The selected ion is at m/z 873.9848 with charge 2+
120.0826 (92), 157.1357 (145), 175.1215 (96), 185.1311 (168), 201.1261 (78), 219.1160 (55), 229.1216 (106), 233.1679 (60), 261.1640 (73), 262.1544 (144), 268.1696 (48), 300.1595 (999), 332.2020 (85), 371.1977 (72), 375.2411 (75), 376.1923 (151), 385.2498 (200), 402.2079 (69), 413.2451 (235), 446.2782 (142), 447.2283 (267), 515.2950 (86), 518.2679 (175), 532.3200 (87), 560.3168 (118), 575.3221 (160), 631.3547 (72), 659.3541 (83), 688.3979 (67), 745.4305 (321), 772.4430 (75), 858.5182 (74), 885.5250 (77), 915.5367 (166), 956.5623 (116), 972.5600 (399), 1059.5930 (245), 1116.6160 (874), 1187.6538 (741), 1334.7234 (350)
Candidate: ALDLFAGSGGLGIEALSR, probability 99%
Modifications: none
Calculated mass: 1745.9312 Da
Precursor mass error: +13.6 ppm
Measured neutral mass: 1745.955 Da
Residues the ladder does not order: A1-L2, G12-I13
Assignments:
mz,ion
175.12,y1
262.15,y2
375.24,y3
446.28,y4
575.32,y5
745.43,y7
858.52,y8
915.54,y9
972.56,y10
1059.59,y11
1116.62,y12
1187.65,y13
1334.72,y14
185.13,b2
300.16,b3
413.25,b4
560.32,b5
631.35,b6
659.35,y14-NH3++
157.14,a2
385.25,a4
532.32,a5
201.13,internal-LS
219.12,internal-FA
229.12,internal-LD
233.17,internal-LF-CO
261.16,internal-LF
332.20,internal-LFA
371.20,internal-GIEA
376.19,internal-DLF
447.23,internal-DLFA
120.08,imm(F)

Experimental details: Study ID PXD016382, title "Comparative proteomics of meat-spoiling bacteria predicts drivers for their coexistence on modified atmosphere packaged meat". Conditions of this sample: material: bacterial cells; medium: meat simulation medium; time: exponential growth phase. Cleaved with trypsin. Fragmentation by HCD; spectra measured on Q Exactive HF-X.